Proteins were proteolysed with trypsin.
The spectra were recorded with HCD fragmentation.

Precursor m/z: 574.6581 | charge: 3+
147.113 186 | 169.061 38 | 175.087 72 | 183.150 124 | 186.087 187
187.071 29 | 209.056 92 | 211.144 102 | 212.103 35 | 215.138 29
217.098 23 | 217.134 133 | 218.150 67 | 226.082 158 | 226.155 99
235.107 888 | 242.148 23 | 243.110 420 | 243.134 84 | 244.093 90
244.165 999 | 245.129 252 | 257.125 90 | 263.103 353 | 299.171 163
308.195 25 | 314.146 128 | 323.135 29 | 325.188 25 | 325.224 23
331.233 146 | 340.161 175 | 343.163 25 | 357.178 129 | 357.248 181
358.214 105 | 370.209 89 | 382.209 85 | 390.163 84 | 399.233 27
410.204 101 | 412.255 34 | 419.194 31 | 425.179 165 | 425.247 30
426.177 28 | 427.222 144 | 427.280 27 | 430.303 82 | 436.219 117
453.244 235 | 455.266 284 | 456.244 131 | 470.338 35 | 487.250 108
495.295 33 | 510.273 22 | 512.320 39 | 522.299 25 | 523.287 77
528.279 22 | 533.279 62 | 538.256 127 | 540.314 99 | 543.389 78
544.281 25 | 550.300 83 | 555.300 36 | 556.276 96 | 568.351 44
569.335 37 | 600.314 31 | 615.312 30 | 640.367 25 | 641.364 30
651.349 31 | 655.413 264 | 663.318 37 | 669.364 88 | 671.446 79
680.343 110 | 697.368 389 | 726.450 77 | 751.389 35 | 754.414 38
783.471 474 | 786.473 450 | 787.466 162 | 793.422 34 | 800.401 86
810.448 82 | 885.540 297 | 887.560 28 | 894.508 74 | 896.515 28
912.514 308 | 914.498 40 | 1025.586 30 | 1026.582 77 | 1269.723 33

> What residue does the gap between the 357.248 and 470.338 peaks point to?
The distance between the peaks is 113.090, which fits the residue mass of leucine or isoleucine (L/I), 113.084.

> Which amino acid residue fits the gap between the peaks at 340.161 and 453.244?
Observed 113.083, residue mass 113.084, matched to leucine or isoleucine (L/I).

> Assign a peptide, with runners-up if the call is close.
NQPLPFLEGAGQIIPK
Est. probability: 0.99

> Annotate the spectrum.
147.113,y1
244.165,y2
357.248,y3
470.338,y4
655.413,y6
726.450,y7
783.471,y8
912.514,y9
1025.586,y10
1269.723,y12
243.110,b2
340.161,b3
453.244,b4
550.300,b5
697.368,b6
810.448,b7
226.155,y2-H2O
894.508,y9-H2O
226.082,b2-NH3
323.135,b3-NH3
436.219,b4-NH3
680.343,b6-NH3
793.422,b7-NH3
425.247,a4
522.299,a5
186.087,GAG internal
257.125,AGQ internal
299.171,GQI internal
308.195,PLP internal
314.146,GAGQ internal
358.214,LPF internal
370.209,AGQI internal
412.255,GQII internal
455.266,PLPF internal
568.351,PLPFL internal
615.312,PFLEGA internal
Looks chimeric with: DFVDQLVLAK (2+), giving y2 218.150, b2 263.103, y3 331.233, y4 430.303, y5 543.389, y6 671.446, y7 786.473, y8 885.540